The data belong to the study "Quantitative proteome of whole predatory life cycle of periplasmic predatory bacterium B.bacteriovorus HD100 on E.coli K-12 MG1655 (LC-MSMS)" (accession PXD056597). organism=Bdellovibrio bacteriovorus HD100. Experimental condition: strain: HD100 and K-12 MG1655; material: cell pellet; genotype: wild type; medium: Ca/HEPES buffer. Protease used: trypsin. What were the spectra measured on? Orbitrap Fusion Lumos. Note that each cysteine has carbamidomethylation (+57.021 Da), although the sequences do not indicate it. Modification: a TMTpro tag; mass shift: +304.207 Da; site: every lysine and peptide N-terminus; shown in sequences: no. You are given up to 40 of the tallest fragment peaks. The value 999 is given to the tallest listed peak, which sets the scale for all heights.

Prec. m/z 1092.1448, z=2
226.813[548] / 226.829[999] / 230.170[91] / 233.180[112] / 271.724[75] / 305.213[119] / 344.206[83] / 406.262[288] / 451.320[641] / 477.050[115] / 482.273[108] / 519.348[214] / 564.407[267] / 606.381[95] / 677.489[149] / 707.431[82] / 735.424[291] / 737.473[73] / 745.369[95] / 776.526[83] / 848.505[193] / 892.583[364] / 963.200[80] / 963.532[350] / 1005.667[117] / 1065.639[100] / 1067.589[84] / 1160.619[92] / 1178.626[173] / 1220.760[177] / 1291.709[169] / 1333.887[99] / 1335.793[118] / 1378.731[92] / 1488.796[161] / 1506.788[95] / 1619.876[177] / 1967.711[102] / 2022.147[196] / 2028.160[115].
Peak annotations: [(451.320, "y1 +K"), (564.407, "y2 +I"), (677.489, "y3 +L"), (892.583, "y5 +SQ"), (1005.667, "y6 +I"), (1220.760, "y8 +SQ"), (1335.793, "y9 +D"), (406.262, "b1 +T"), (519.348, "b2 +I"), (606.381, "b3 +S"), (735.424, "b4 +E"), (848.505, "b5 +I"), (963.532, "b6 +D"), (1178.626, "b8 +SQ"), (1291.709, "b9 +I"), (1378.731, "b10 +S"), (1506.788, "b11 +Q"), (1619.876, "b12 +L"), (1160.619, "b8-H2O"), (1488.796, "b11-H2O"), (707.431, "a4"), (305.213, "cleaved tag")]
Assignment: TISEIDSQISQLIK
Confidence in the match: confident
Molecular formula: C84[13C]14H169N19[15N]4O31 | Mass error: +2.0 ppm | Share of listed intensity explained: 58% | Taxon: Bdellovibrio bacteriovorus